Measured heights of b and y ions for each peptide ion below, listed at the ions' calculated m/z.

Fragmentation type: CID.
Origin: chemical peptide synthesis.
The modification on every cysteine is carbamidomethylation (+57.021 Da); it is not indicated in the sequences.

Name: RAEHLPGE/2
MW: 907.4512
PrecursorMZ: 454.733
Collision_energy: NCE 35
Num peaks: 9
205.0819 3 y2
302.1347 79 y3
304.1692 3 b5++
352.6956 4 b6++
357.1881 2 b3
381.2063 9 b7++
415.2187 8 y4
494.2470 9 b4
607.3311 100 b5

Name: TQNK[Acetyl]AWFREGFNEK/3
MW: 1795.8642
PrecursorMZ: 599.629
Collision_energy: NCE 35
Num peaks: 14
230.1135 8 b2
440.2196 3 y7++
514.2620 12 b4
537.7776 1 b8++
585.2991 2 b5
594.2882 1 y5
606.7935 4 y9++
642.3120 11 y10++
723.3308 1 y6
727.3647 12 y11++
771.3784 1 b6
784.3862 100 y12++
825.8866 2 b13++
848.4155 2 y13++

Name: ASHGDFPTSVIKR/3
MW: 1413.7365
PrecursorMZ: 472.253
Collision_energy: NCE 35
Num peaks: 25
159.0764 5 b2
175.1190 12 y1
258.1868 10 y4++
296.1353 15 b3
301.7029 15 y5++
303.2139 15 y2
353.1568 5 b4
356.6561 12 b7++
400.7531 34 y7++
407.1799 12 b8++
416.2980 39 y3
450.6960 29 b9++
468.1837 2 b5
500.2302 5 b10++
515.3664 22 y4
531.8007 12 y9++
556.7722 5 b11++
560.3115 100 y10++
602.3984 46 y5
615.2521 34 b6
620.8196 5 b12++
628.8409 34 y11++
703.4461 20 y6
800.4988 5 y7
813.3526 2 b8

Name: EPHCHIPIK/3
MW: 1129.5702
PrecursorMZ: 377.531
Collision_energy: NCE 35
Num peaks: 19
130.6021 10 y2++
147.1128 15 y1
179.1284 5 y3++
227.1026 9 b2
235.6705 12 y4++
260.1969 2 y2
262.5997 4 b4++
304.2000 4 y5++
331.1292 9 b5++
357.2496 100 y3
384.2153 37 y6++
387.6712 4 b6++
436.1976 9 b7++
452.7447 61 y7++
470.3337 17 y4
492.7396 32 b8++
501.2711 7 y8++
524.1922 2 b4
661.2511 1 b5

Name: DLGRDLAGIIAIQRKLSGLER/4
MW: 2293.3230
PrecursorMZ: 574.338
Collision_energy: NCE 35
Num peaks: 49
175.1190 3 y1
229.1183 2 b2
337.6952 1 y6++
362.8841 1 y9+++
371.1981 2 b7++
399.7089 6 b8++
400.5788 6 y10+++
417.2456 1 y3
424.2578 11 y11+++
442.2408 20 b4
456.2509 13 b9++
461.9525 41 y12+++
474.2671 5 y4
479.7932 4 y8++
499.6472 4 y13+++
512.7929 5 b10++
518.6544 9 y14+++
540.9896 4 b15+++
542.3334 8 y15+++
543.8226 10 y9++
548.3115 4 b11++
557.2678 11 b5
561.2991 13 y5
578.6843 4 b16+++
580.0281 2 y16+++
600.3646 31 y10++
604.8535 1 b12++
607.6950 4 b17+++
618.3704 3 y17+++
626.7021 7 b18+++
635.8831 73 y11++
664.3969 2 b19+++
670.3519 7 b6
674.3832 6 y6
689.4113 52 y19+++
692.4252 100 y12++
707.4111 4 b20+++
727.1060 3 y20+++
741.3890 10 b7
746.9333 8 b14++
748.9672 4 y13++
777.4779 22 y14++
798.4105 29 b8
802.4781 2 y7
810.9808 9 b15++
812.9965 5 y15++
911.4945 35 b9
1024.5786 3 b10
1095.6157 2 b11

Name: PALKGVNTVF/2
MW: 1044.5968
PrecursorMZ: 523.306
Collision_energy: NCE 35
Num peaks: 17
166.0863 5 y1
169.0972 3 b2
265.1547 4 y2
282.1812 4 b3
340.7081 1 b7++
382.7187 15 y7++
391.2320 11 b8++
410.2762 7 b4
440.7662 100 b9++
467.2976 3 b5
480.2453 4 y4
566.3661 11 b6
680.4090 5 b7
764.4301 3 y7
781.4567 14 b8
877.5142 5 y8
880.5251 18 b9

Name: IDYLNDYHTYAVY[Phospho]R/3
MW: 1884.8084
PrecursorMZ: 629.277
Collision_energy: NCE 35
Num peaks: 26
229.1183 16 b2
294.6307 2 y4++
392.1816 16 b3
418.1486 7 y2
426.6862 3 y6++
495.2157 8 y7++
505.2657 8 b4
517.2170 6 y3
517.7325 4 b8++
568.2563 7 b9++
576.7473 33 y8++
588.2542 17 y4
619.3086 10 b5
634.2608 2 y9++
649.7880 1 b10++
685.3066 2 b11++
691.2823 100 y10++
734.3356 11 b6
734.8408 5 b12++
747.8243 61 y11++
751.3174 6 y5
829.3560 91 y12++
852.3652 6 y6
856.3557 3 b13++
886.8694 73 y13++
897.3989 1 b7